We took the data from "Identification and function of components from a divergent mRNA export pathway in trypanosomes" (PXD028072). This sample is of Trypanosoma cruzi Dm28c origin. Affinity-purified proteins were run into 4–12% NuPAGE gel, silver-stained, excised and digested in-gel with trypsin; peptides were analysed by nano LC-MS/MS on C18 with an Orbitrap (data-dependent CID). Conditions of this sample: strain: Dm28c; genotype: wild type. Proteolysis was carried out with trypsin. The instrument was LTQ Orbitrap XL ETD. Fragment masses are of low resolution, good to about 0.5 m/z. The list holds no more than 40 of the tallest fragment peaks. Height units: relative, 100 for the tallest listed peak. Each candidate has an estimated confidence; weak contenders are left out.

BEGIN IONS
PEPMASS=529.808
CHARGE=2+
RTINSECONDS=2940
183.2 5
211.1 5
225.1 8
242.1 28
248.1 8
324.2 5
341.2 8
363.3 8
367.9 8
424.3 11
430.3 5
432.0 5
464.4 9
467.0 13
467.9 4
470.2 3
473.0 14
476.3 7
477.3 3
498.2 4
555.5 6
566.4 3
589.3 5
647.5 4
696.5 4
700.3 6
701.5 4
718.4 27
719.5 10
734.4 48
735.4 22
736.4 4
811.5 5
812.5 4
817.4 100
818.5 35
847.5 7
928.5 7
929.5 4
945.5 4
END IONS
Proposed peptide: IQVELLDTK
ID confidence: 50%
Other possibilities: LQVELLDTK, probability 50%
Observed mass: 1057.601 Da
Assignments for the first candidate: 248.1 -> y2+ | 363.3 -> y3+ | 476.3 -> y4+ | 589.3 -> y5+ | 718.4 -> y6+ | 817.4 -> y7+ | 945.5 -> y8+ | 242.1 -> b2+ | 341.2 -> b3+ | 470.2 -> b4+ | 696.5 -> b6+ | 811.5 -> b7+ | 928.5 -> y8-NH3+ | 464.4 -> y8-H2O++ | 225.1 -> b2-NH3+ | 324.2 -> b3-NH3+ | 566.4 -> b5-NH3+ | 477.3 -> y4+ isotope | 719.5 -> y6+ isotope | 818.5 -> y7+ isotope | 929.5 -> y8-NH3+ isotope